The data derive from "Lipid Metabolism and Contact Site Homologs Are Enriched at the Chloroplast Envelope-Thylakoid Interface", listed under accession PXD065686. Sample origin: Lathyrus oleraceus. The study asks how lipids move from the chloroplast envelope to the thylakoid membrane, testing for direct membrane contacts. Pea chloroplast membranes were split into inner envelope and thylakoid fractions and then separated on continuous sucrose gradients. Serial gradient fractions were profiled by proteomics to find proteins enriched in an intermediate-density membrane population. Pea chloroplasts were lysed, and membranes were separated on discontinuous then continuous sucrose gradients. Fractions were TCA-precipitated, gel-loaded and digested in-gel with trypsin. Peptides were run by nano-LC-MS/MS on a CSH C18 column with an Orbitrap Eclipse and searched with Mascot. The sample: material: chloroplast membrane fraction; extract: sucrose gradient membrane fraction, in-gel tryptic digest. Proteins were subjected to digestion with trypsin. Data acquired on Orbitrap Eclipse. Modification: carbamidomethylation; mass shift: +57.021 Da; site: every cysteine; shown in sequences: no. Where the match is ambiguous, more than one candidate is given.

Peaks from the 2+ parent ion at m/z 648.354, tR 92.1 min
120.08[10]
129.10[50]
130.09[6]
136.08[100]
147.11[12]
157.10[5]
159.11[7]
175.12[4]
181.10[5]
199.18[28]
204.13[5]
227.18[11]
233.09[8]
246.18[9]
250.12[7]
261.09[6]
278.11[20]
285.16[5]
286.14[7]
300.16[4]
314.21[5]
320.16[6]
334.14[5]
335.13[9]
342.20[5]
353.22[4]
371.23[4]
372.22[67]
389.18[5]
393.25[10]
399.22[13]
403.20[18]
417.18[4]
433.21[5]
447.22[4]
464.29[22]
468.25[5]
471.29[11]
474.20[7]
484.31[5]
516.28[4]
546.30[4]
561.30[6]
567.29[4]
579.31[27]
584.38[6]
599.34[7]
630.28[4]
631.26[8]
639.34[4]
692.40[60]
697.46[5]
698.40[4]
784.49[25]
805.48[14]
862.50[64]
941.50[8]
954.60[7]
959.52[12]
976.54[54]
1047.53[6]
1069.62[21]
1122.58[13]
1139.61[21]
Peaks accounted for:
* 147.11 = y1
* 246.18 = y2
* 393.25 = y3
* 464.29 = y4
* 579.31 = y5
* 692.40 = y6
* 805.48 = y7
* 862.50 = y8
* 976.54 = y9
* 1139.61 = y10
* 157.10 = b2
* 320.16 = b3
* 130.09 = y1-NH3
* 561.30 = y5-H2O
* 959.52 = y9-NH3
* 1122.58 = y10-NH3
* 417.18 = b4-NH3
* 474.20 = b5-NH3
* 129.10 = a2
* 199.18 = int(LL-CO)
* 227.18 = int(LL)
* 250.12 = int(YN-CO)
* 278.11 = int(YN)
* 285.16 = int(NGL)
* 300.16 = int(LDA)
* 334.14 = int(DAF)
* 335.13 = int(YNG)
* 342.20 = int(LLD)
* 399.22 = int(GLLD)
* 433.21 = int(DAFV)
* 447.22 = int(LDAF)
* 120.08 = Imm-F
* 136.08 = Imm-Y
Leading candidate: GVYNGLLDAFVK
Confidence: 99%
Other contenders: n/a
Modified residues: none; Chemical formula: C61H94N14O17; Calculated monoisotopic mass: 1294.6921 Da; Explained intensity: 69%; Bonds covered: 10 of 11; Species: Pisum sativum; Neutral mass: 1294.693 Da; Order taken from the database: G1-V2